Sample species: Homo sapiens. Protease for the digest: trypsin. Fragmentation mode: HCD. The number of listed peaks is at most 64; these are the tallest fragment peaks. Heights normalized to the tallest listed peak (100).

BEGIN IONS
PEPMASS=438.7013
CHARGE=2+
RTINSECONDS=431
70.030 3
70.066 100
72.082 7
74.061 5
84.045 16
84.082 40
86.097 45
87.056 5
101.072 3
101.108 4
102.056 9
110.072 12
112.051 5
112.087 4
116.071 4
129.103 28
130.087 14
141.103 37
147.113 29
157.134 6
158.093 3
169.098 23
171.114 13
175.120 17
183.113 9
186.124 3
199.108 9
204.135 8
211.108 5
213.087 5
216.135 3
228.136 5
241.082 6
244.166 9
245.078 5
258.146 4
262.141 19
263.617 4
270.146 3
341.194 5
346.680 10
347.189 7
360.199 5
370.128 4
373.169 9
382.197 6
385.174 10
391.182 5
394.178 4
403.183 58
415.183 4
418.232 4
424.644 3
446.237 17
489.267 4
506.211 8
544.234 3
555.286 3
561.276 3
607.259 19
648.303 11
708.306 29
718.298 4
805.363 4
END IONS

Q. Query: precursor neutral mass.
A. With 1.00728 as the proton mass, (m/z − 1.00728) × 2 = 875.388 Da.

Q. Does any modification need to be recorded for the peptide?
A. None to report.

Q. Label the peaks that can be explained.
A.
y_1 +K	147.113
y_2 +D	262.141
y_3 +E	391.182
y_4 +D	506.211
y_5 +T	607.259
y_6 +T	708.306
y_7 +P	805.363
y_7++	403.183
b_2 +AP	169.098
b_3 +T	270.146
y_1-H2O	129.103
y_1-NH3	130.087
y_3-H2O	373.169
y_7-H2O++	394.178
a_2	141.103
internal PT-CO	171.114
internal PT	199.108
internal DE	245.078
internal PTTD	415.183
P immonium	70.066
T immonium	74.061
E-H2O immonium	84.045
K-NH3 immonium	84.082
K immonium	101.108
E immonium	102.056

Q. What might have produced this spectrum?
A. {"APTTDEDK": 0.99}